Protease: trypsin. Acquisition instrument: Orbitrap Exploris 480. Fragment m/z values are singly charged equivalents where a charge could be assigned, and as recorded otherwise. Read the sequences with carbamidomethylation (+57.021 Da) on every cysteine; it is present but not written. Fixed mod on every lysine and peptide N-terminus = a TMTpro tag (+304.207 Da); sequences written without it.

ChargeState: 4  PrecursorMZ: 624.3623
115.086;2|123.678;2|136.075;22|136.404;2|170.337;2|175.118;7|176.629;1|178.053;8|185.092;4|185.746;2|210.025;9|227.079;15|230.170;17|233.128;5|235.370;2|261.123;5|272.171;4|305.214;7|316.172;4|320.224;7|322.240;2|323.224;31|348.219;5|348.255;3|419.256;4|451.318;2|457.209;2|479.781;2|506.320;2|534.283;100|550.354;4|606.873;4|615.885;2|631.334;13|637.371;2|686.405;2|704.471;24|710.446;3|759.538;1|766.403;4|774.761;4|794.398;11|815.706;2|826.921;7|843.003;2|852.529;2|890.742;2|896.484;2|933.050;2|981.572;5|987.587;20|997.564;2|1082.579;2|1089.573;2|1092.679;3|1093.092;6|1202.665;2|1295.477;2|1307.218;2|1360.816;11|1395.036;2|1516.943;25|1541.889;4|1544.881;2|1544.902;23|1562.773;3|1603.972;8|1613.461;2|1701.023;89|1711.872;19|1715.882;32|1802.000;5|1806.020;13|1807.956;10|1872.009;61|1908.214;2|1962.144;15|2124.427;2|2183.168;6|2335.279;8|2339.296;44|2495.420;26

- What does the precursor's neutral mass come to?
  Computed: 2493.420 Da. Method: (m/z − 1.00728) × 4.

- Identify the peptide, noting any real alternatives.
  NDPYPSPKPADKPR, 0.99

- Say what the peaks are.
  534.283 → b2
1701.023 → y10
1516.943 → y8
704.471 → y3
136.075 → imm Y
987.587 → y6
631.334 → b3
794.398 → b4
1603.972 → y9
305.214 → whole tag
175.118 → y1
233.128 → internal-PY-CO
261.123 → internal-PY
419.256 → b1
272.171 → y2
766.403 → a4
185.092 → internal-PS
710.446 → y7++
506.320 → y8+++

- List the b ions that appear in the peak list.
  b1, b2, b3 and b4.

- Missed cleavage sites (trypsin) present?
  It has none.